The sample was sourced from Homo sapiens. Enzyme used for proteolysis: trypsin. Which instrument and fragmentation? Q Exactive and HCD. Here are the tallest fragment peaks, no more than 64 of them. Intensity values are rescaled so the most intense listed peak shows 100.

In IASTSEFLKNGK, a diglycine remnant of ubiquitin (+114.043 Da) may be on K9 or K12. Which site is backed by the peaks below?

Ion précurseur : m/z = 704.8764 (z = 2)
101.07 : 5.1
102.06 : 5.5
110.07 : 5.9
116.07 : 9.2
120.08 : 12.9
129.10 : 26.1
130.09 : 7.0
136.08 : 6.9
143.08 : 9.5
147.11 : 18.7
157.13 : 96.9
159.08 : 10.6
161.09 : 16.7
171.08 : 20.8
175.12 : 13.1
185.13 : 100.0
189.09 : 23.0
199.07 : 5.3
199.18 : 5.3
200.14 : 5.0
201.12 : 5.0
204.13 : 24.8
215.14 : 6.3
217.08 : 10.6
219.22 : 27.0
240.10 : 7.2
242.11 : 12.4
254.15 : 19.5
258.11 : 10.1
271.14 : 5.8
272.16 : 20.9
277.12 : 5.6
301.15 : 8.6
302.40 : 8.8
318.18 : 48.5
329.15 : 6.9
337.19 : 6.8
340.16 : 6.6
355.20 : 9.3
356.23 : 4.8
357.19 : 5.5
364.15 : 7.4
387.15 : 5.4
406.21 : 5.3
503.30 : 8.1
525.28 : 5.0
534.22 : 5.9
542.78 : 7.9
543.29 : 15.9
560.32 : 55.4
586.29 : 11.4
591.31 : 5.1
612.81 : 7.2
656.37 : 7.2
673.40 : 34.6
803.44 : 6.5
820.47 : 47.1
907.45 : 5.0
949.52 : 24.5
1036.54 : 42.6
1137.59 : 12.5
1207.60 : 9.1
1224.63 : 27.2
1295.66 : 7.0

The modification must be on K9, not on K12, to fit y1 at 147.11 and y2 at 204.13. The modified site is K9, giving IASTSEFLK(gg)NGK.

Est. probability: 99%
Identified fragments:
* 147.11 = y1
* 204.13 = y2
* 318.18 = y3
* 560.32 = y4
* 673.40 = y5
* 820.47 = y6
* 949.52 = y7
* 1036.54 = y8
* 1137.59 = y9
* 1224.63 = y10
* 612.81 = y10++
* 1295.66 = y11
* 185.13 = b2
* 272.16 = b3
* 129.10 = y1-H2O
* 130.09 = y1-NH3
* 301.15 = y3-NH3
* 543.29 = y4-NH3
* 656.37 = y5-NH3
* 803.44 = y6-NH3
* 1207.60 = y10-NH3
* 254.15 = b3-H2O
* 355.20 = b4-H2O
* 157.13 = a2
* 159.08 = internal AS
* 161.09 = internal ST-CO
* 171.08 = internal ST-H2O
* 189.09 = internal ST
* 199.07 = internal SE-H2O
* 217.08 = internal SE
* 277.12 = internal EF
* 356.23 = internal LK(gg)
* 357.19 = internal K(gg)N
* 364.15 = internal SEF
* 503.30 = internal FLK(gg)
* 102.06 = imm E
* 120.08 = imm F